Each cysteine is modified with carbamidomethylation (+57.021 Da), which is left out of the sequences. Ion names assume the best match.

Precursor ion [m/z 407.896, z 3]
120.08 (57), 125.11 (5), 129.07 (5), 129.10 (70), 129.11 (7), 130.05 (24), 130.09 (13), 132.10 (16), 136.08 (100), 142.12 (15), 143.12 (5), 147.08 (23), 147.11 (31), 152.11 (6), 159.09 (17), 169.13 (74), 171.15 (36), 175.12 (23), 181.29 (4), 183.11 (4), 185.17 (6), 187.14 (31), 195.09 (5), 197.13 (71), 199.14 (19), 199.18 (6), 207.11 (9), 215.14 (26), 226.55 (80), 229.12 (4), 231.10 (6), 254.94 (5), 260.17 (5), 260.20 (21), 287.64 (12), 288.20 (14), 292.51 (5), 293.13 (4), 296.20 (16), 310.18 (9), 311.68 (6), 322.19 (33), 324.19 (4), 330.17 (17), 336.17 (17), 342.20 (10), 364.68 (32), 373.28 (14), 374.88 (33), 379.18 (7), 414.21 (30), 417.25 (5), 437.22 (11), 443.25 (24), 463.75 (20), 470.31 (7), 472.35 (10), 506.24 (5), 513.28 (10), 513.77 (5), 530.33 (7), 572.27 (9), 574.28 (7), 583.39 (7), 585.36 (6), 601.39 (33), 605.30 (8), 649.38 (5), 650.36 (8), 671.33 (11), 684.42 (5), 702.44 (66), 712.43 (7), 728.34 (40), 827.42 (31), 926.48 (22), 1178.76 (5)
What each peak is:
y_1 +R: 175.12
y_2 +F: 322.19
y_3 +D: 437.22
y_4 +H: 574.28
y_4^2+: 287.64
y_5 +P: 671.33
y_5^2+: 336.17
y_6 +G: 728.34
y_6^2+: 364.68
y_7 +V: 827.42
y_7^2+: 414.21
y_8 +V: 926.48
y_8^2+: 463.75
y_9^2+ +V: 513.28
y_10^3+ +P: 374.88
b_2 +VP: 197.13
b_3 +V: 296.20
a_2: 169.13
immonium F: 120.08
immonium R: 129.11
Candidate peptides: {"VPVVVGPHDFR": "99%"}
Molecular formula: C57H88N16O14; Bonds covered: 10 of 10; Source protein: Amidohydrolase (CBS1_09760, A0ABX5QU55); Position in protein: 264-274; Taxon: Fervidobacterium changbaicum; Order taken from the database: none

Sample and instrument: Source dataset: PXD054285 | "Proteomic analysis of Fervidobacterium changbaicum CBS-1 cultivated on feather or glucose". The sample material stems from Fervidobacterium changbaicum. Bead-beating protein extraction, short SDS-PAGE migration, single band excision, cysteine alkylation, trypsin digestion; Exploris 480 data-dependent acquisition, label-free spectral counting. Experimental condition: strain: CBS-1; genome: CP026721. Digestion: trypsin. Which instrument? Orbitrap Exploris 480.